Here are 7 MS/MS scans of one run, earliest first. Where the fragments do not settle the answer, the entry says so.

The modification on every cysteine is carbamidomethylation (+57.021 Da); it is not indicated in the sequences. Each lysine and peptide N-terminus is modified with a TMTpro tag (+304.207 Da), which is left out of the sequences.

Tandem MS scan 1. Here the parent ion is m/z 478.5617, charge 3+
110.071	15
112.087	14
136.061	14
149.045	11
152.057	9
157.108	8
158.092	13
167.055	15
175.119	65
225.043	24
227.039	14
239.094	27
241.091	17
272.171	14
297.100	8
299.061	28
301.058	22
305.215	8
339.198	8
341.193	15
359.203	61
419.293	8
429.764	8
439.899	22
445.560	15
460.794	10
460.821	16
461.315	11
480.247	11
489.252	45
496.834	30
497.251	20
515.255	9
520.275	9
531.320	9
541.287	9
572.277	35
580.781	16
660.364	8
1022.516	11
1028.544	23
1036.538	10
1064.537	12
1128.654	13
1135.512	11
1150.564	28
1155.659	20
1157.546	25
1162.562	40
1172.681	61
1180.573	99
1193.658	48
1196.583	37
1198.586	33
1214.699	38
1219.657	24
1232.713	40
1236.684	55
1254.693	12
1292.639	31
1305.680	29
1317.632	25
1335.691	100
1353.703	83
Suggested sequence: RSESGSS[Phospho]PSR, 95%
Mods: phosphorylation on S7 | Chemical formula: C47[13C]7H94N17[15N]2O24P
Peak identities:
110.071	15	none
112.087	14	R-NH3 immonium
136.061	14	none
149.045	11	none
152.057	9	none
157.108	8	y1-H2O
158.092	13	y1-NH3
167.055	15	none
175.119	65	y1
225.043	24	none
227.039	14	none
239.094	27	none
241.091	17	none
272.171	14	none
297.100	8	none
299.061	28	none
301.058	22	none
305.215	8	whole tag
339.198	8	b3^2
341.193	15	y3-H2O
359.203	61	y3
419.293	8	none
429.764	8	none
439.899	22	none
445.560	15	none
460.794	10	none
460.821	16	none
461.315	11	b1
480.247	11	none
489.252	45	b7-H3PO4^2
496.834	30	none
497.251	20	none
515.255	9	y5-H3PO4
520.275	9	none
531.320	9	b2-NH3
541.287	9	none
572.277	35	y6-H3PO4
580.781	16	none
660.364	8	b3-NH3
1022.516	11	none
1028.544	23	none
1036.538	10	none
1064.537	12	none
1128.654	13	none
1135.512	11	none
1150.564	28	none
1155.659	20	none
1157.546	25	none
1162.562	40	none
1172.681	61	none
1180.573	99	none
1193.658	48	none
1196.583	37	none
1198.586	33	none
1214.699	38	none
1219.657	24	none
1232.713	40	none
1236.684	55	none
1254.693	12	none
1292.639	31	none
1305.680	29	none
1317.632	25	none
1335.691	100	none
1353.703	83	none

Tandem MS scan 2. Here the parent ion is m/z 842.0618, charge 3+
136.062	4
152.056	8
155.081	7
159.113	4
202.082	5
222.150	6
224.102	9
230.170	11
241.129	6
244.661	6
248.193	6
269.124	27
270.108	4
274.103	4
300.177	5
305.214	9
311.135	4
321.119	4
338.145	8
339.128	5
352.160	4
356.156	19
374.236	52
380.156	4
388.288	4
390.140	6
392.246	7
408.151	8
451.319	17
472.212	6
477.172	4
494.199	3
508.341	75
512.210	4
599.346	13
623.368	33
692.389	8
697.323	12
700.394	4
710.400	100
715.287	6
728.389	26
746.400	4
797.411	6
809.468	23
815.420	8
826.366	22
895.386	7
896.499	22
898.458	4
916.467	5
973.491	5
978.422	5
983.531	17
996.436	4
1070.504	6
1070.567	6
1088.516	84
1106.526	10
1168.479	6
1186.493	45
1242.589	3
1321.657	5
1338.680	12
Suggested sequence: S[Phospho]PQESTGDPGNSSSVSDGK, 99%
Mods: phosphorylation on S1 | Chemical formula: C87[13C]14H165N24[15N]4O44P
Peak identities:
136.062	4	none
152.056	8	none
155.081	7	PG internal
159.113	4	none
202.082	5	NS internal
222.150	6	none
224.102	9	none
230.170	11	none
241.129	6	none
244.661	6	none
248.193	6	none
269.124	27	PGN internal
270.108	4	GDP internal
274.103	4	TGD internal
300.177	5	none
305.214	9	whole tag
311.135	4	none
321.119	4	none
338.145	8	none
339.128	5	none
352.160	4	none
356.156	19	PGNS internal
374.236	52	none
380.156	4	none
388.288	4	none
390.140	6	none
392.246	7	none
408.151	8	none
451.319	17	y1
472.212	6	b1
477.172	4	none
494.199	3	none
508.341	75	y2
512.210	4	none
599.346	13	b3-H3PO4
623.368	33	y3
692.389	8	y4-H2O
697.323	12	b3
700.394	4	none
710.400	100	y4
715.287	6	none
728.389	26	b4-H3PO4
746.400	4	none
797.411	6	none
809.468	23	y5
815.420	8	b5-H3PO4
826.366	22	b4
895.386	7	b5-H2O
896.499	22	y6
898.458	4	none
916.467	5	b6-H3PO4
973.491	5	b7-H3PO4
978.422	5	none
983.531	17	y7
996.436	4	b6-H2O
1070.504	6	none
1070.567	6	y8
1088.516	84	b8-H3PO4
1106.526	10	none
1168.479	6	b8-H2O
1186.493	45	b8
1242.589	3	b10-H3PO4
1321.657	5	y11-NH3
1338.680	12	y11

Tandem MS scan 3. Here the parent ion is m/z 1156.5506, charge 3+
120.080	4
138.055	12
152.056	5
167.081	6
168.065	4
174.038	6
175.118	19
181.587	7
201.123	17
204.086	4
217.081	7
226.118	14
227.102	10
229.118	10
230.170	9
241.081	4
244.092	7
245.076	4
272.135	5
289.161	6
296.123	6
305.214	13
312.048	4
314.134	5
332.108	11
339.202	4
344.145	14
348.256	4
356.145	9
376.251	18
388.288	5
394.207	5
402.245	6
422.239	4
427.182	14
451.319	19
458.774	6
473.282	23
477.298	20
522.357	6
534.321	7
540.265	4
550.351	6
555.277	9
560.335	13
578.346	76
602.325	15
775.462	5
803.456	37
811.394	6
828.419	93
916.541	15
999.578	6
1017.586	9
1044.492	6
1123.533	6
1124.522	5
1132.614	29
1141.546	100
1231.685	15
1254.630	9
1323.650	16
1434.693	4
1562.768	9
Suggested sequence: ATTPQLTDVSEDLDQQS[Phospho]LPSEPEEALNR, 98%
Mods: phosphorylation on S17 | Chemical formula: C136[13C]7H233N36[15N]2O59P
Peak identities:
120.080	4	none
138.055	12	none
152.056	5	none
167.081	6	none
168.065	4	none
174.038	6	none
175.118	19	y1
181.587	7	none
201.123	17	DL-CO internal
204.086	4	none
217.081	7	TD internal
226.118	14	PQ internal
227.102	10	EP internal
229.118	10	DL internal
230.170	9	none
241.081	4	none
244.092	7	DQ internal
245.076	4	ED internal
272.135	5	y2-NH3
289.161	6	y2
296.123	6	PSE-H2O internal
305.214	13	whole tag
312.048	4	none
314.134	5	PSE internal
332.108	11	SED internal
339.202	4	PQL internal
344.145	14	DLD internal
348.256	4	a1
356.145	9	EPE internal
376.251	18	b1
388.288	5	none
394.207	5	none
402.245	6	y3
422.239	4	none
427.182	14	PEEA internal
451.319	19	none
458.774	6	none
473.282	23	y4
477.298	20	b2
522.357	6	none
534.321	7	none
540.265	4	PEEAL internal
550.351	6	a3
555.277	9	PQLTD internal
560.335	13	b3-H2O
578.346	76	b3
602.325	15	y5
775.462	5	a5
803.456	37	b5
811.394	6	y7-NH3
828.419	93	y7
916.541	15	b6
999.578	6	b7-H2O
1017.586	9	b7
1044.492	6	y9
1123.533	6	y10-H2O
1124.522	5	y10-NH3
1132.614	29	b8
1141.546	100	y10
1231.685	15	b9
1254.630	9	y11
1323.650	16	y12-H3PO4
1434.693	4	none
1562.768	9	none

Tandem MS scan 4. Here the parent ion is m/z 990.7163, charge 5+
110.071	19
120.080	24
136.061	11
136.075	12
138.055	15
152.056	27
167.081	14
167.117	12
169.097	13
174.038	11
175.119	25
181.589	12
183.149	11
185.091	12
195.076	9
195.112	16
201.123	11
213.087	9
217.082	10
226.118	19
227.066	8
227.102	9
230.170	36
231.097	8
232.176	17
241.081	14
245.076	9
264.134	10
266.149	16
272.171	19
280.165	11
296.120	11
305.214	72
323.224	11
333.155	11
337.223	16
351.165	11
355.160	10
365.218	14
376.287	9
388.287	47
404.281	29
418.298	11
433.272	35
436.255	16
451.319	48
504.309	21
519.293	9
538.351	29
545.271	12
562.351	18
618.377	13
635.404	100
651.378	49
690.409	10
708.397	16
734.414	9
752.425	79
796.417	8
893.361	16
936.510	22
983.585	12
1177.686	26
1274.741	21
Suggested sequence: QAFTPSSTM[Oxidation]M[Oxidation]EVFLQEKPPAVATSTAAPPPPSS[Phospho]PLPSK, 30% or QAFTPSS[Phospho]TM[Oxidation]M[Oxidation]EVFLQEKPPAVATSTAAPPPPSSPLPSK, 10% or QAFTPSSTM[Oxidation]M[Oxidation]EVFLQEKPPAVATSTAAPPPPS[Phospho]SPLPSK, 5%
Peak identities for the leading candidate:
110.071	19	none
120.080	24	F immonium
136.061	11	none
136.075	12	none
138.055	15	none
152.056	27	none
167.081	14	none
167.117	12	none
169.097	13	none
174.038	11	none
175.119	25	none
181.589	12	none
183.149	11	none
185.091	12	none
195.076	9	none
195.112	16	none
201.123	11	none
213.087	9	none
217.082	10	none
226.118	19	none
227.066	8	none
227.102	9	none
230.170	36	none
231.097	8	none
232.176	17	none
241.081	14	none
245.076	9	none
264.134	10	none
266.149	16	PPA internal
272.171	19	none
280.165	11	none
296.120	11	none
305.214	72	whole tag
323.224	11	none
333.155	11	none
337.223	16	none
351.165	11	none
355.160	10	none
365.218	14	PPAV internal
376.287	9	none
388.287	47	none
404.281	29	none
418.298	11	none
433.272	35	b1
436.255	16	PPAVA internal
451.319	48	y1
504.309	21	b2
519.293	9	none
538.351	29	y2
545.271	12	none
562.351	18	none
618.377	13	y3-NH3
635.404	100	y3
651.378	49	b3
690.409	10	QEK internal
708.397	16	none
734.414	9	b4-H2O
752.425	79	b4
796.417	8	none
893.361	16	none
936.510	22	b6
983.585	12	none
1177.686	26	none
1274.741	21	none

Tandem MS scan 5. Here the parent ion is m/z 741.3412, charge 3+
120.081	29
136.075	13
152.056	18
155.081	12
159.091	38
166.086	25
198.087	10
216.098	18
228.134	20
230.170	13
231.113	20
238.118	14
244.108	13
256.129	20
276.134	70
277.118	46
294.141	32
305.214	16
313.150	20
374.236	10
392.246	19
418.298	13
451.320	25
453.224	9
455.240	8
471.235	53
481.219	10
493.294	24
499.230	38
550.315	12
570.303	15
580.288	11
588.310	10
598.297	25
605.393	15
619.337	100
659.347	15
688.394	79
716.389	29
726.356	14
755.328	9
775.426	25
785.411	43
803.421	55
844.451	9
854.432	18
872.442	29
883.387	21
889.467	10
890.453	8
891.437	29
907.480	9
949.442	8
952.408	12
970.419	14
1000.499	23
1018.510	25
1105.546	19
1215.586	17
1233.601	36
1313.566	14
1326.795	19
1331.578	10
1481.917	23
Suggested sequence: STGS[Phospho]PSSQSQPGTGWVQF, 98%
Mods: phosphorylation on S4 | Chemical formula: C87[13C]7H142N23[15N]2O35P
Peak identities:
120.081	29	F immonium
136.075	13	none
152.056	18	none
155.081	12	PG internal
159.091	38	W immonium
166.086	25	y1
198.087	10	SQ-H2O internal
216.098	18	SQ internal
228.134	20	VQ internal
230.170	13	none
231.113	20	none
238.118	14	PGT-H2O internal
244.108	13	GW internal
256.129	20	PGT internal
276.134	70	y2-H2O
277.118	46	y2-NH3
294.141	32	y2
305.214	16	whole tag
313.150	20	SQP internal
374.236	10	none
392.246	19	b1
418.298	13	none
451.320	25	none
453.224	9	none
455.240	8	none
471.235	53	GWVQ internal
481.219	10	none
493.294	24	b2
499.230	38	PGTGW internal
550.315	12	b3
570.303	15	none
580.288	11	none
588.310	10	none
598.297	25	PGTGWV internal
605.393	15	none
619.337	100	b4-H3PO4
659.347	15	none
688.394	79	none
716.389	29	b5-H3PO4
726.356	14	none
755.328	9	none
775.426	25	none
785.411	43	none
803.421	55	b6-H3PO4
844.451	9	none
854.432	18	none
872.442	29	none
883.387	21	b6-H2O
889.467	10	none
890.453	8	b7-H3PO4
891.437	29	y8
907.480	9	none
949.442	8	none
952.408	12	none
970.419	14	b7-H2O
1000.499	23	none
1018.510	25	b8-H3PO4
1105.546	19	b9-H3PO4
1215.586	17	none
1233.601	36	b10-H3PO4
1313.566	14	b10-H2O
1326.795	19	none
1331.578	10	b10
1481.917	23	none

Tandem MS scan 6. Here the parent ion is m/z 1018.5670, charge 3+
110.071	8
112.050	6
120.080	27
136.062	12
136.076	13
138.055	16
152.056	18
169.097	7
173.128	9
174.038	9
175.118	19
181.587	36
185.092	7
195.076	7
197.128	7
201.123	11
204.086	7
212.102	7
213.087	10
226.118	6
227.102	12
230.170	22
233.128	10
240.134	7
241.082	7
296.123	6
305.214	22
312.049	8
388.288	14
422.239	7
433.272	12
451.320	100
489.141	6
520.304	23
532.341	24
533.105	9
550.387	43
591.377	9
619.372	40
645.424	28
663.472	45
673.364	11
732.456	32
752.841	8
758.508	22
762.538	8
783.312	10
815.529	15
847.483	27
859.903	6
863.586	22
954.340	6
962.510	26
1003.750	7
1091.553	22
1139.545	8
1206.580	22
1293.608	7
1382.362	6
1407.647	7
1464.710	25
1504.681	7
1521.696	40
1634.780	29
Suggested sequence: SQVLDDEDSNNITVGSLVTVLVK, 98%
Mods: only the fixed ones | Chemical formula: C120[13C]14H227N29[15N]4O46
Peak identities:
110.071	8	none
112.050	6	none
120.080	27	none
136.062	12	none
136.076	13	none
138.055	16	none
152.056	18	none
169.097	7	none
173.128	9	TV-CO internal
174.038	9	none
175.118	19	none
181.587	36	none
185.092	7	none
195.076	7	none
197.128	7	none
201.123	11	TV internal
204.086	7	none
212.102	7	none
213.087	10	none
226.118	6	none
227.102	12	none
230.170	22	none
233.128	10	none
240.134	7	none
241.082	7	none
296.123	6	none
305.214	22	whole tag
312.049	8	none
388.288	14	none
422.239	7	none
433.272	12	none
451.320	100	y1
489.141	6	none
520.304	23	b2
532.341	24	none
533.105	9	none
550.387	43	y2
591.377	9	a3
619.372	40	b3
645.424	28	none
663.472	45	y3
673.364	11	none
732.456	32	b4
752.841	8	none
758.508	22	none
762.538	8	y4
783.312	10	none
815.529	15	none
847.483	27	b5
859.903	6	none
863.586	22	y5
954.340	6	none
962.510	26	b6
1003.750	7	none
1091.553	22	b7
1139.545	8	none
1206.580	22	b8
1293.608	7	b9
1382.362	6	none
1407.647	7	b10
1464.710	25	none
1504.681	7	b11-NH3
1521.696	40	b11
1634.780	29	b12

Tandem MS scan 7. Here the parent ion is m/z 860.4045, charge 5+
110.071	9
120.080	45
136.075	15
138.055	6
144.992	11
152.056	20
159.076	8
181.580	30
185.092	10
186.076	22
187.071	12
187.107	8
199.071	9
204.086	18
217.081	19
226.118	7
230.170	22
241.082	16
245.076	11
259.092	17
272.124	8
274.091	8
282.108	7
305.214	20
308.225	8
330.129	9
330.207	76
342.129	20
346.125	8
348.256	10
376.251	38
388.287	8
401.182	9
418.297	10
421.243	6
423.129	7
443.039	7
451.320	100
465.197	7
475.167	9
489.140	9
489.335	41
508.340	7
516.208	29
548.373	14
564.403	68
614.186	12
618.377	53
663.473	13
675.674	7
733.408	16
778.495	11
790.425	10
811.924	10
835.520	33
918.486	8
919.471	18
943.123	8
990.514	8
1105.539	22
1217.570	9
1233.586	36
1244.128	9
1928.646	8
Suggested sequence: ALENGEADEPS[Phospho]FSDPEDFVDDVSEEELLGDVLK, 30% or ALENGEADEPSFS[Phospho]DPEDFVDDVSEEELLGDVLK, 30% or ALENGEADEPSFSDPEDFVDDVS[Phospho]EEELLGDVLK, 25%
Peak identities for the leading candidate:
110.071	9	none
120.080	45	F immonium
136.075	15	none
138.055	6	none
144.992	11	none
152.056	20	none
159.076	8	none
181.580	30	none
185.092	10	none
186.076	22	none
187.071	12	none
187.107	8	none
199.071	9	none
204.086	18	none
217.081	19	none
226.118	7	none
230.170	22	none
241.082	16	none
245.076	11	none
259.092	17	none
272.124	8	GDV internal
274.091	8	none
282.108	7	none
305.214	20	whole tag
308.225	8	none
330.129	9	VDD internal
330.207	76	none
342.129	20	DEP internal
346.125	8	SEE internal
348.256	10	a1
376.251	38	b1
388.287	8	none
401.182	9	none
418.297	10	none
421.243	6	none
423.129	7	none
443.039	7	none
451.320	100	y1
465.197	7	none
475.167	9	SEEE internal
489.140	9	none
489.335	41	b2
508.340	7	none
516.208	29	none
548.373	14	none
564.403	68	y2
614.186	12	PS[Phospho]FSD internal
618.377	53	b3
663.473	13	y3
675.674	7	none
733.408	16	none
778.495	11	y4
790.425	10	none
811.924	10	none
835.520	33	y5
918.486	8	b6
919.471	18	none
943.123	8	none
990.514	8	none
1105.539	22	none
1217.570	9	none
1233.586	36	b9
1244.128	9	none
1928.646	8	none

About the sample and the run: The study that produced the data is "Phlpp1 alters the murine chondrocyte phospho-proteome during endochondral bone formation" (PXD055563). This one is from Mus musculus. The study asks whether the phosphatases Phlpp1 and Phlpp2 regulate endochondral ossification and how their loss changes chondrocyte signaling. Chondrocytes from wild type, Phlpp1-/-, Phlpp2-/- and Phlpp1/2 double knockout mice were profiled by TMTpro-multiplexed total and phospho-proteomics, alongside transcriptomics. Conditions of this sample: material: chondrocytes; extract: phosphopeptide enriched (Fe-NTA); fraction: 07. Proteolysis: trypsin. Measurements were performed with Orbitrap Fusion Lumos as the instrument.